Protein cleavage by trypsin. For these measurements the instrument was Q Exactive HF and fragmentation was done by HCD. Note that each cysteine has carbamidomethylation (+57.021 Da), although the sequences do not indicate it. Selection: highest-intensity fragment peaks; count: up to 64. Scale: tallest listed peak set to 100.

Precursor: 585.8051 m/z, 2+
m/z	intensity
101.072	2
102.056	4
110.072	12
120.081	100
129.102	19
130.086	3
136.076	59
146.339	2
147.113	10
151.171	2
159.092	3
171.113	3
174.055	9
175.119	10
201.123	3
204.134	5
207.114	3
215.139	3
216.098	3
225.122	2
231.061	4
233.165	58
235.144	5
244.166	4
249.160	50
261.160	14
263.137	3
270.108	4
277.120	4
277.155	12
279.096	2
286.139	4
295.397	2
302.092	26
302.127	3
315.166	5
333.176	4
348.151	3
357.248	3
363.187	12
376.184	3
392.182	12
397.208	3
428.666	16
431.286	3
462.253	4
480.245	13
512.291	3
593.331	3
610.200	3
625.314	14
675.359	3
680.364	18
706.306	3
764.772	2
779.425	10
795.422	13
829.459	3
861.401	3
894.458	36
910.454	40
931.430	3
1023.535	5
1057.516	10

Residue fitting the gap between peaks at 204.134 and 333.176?
Spacing 129.042 -> glutamate (E), residue mass 129.043.

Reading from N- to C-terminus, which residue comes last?
It is lysine (K).

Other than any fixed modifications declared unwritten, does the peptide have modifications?
No.

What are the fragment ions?
147.113 -> y1 | 204.134 -> y2 | 333.176 -> y3 | 480.245 -> y4 | 593.331 -> y5 | 680.364 -> y6 | 779.425 -> y7 | 894.458 -> y8 | 1057.516 -> y9 | 277.155 -> b2 | 392.182 -> b3 | 129.102 -> y1-H2O | 130.086 -> y1-NH3 | 315.166 -> y3-H2O | 249.160 -> a2 | 201.123 -> internal SL | 233.165 -> internal LF-CO | 261.160 -> internal LF | 277.120 -> internal FE | 279.096 -> internal YD | 102.056 -> E immonium | 120.081 -> F immonium | 136.076 -> Y immonium

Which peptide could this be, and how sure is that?
1) LYDVSLFEGK (prob. 99%)

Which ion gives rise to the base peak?
At m/z 120.081 the ion is F immonium, which denotes the immonium ion of phenylalanine.